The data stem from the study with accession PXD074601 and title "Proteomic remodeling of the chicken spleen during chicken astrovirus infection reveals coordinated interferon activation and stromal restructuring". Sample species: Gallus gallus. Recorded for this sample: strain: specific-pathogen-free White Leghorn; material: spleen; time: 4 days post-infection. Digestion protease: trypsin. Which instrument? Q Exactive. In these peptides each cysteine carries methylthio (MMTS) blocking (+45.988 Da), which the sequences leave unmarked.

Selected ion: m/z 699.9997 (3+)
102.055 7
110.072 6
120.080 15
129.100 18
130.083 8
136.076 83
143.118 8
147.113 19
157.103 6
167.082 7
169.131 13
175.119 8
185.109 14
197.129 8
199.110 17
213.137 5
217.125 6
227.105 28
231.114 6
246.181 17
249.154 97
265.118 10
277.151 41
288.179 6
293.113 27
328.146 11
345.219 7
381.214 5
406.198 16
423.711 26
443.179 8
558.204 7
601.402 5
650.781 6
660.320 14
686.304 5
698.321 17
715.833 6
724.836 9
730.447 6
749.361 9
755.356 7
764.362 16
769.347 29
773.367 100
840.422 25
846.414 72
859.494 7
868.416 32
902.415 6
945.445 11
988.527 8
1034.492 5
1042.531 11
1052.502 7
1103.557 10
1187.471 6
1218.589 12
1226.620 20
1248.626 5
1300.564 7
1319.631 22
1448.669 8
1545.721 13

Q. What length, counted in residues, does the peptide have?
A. 17 residues.

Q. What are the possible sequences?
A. IYEFPETDDEEENKIVK
Estimated probability: 99%

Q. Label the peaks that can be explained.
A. 102.055 = imm E; 120.080 = imm F; 136.076 = imm Y; 147.113 = y1+; 246.181 = y2+; 265.118 = int YE-CO; 277.151 = b2+; 293.113 = int YE; 406.198 = b3+; 443.179 = int PETD; 558.204 = int PETDD; 601.402 = y5+; 660.320 = y11++; 715.833 = y12-H2O++; 724.836 = y12++; 730.447 = y6+; 764.362 = y13-H2O++; 773.367 = y13++; 859.494 = y7+; 902.415 = y15-H2O++; 988.527 = y8+; 1103.557 = y9+; 1218.589 = y10+; 1319.631 = y11+; 1448.669 = y12+; 1545.721 = y13+
Likely also present: REEGPEAVPSPVPGMTDAVR/3 at m/z 698.68, with 175.119 = y1+; 749.361 = y7+; 769.347 = b7+; 846.414 = y8+; 868.416 = b8+; 1042.531 = y10+; 1052.502 = b10+; 1226.620 = y12+; 1248.626 = b12+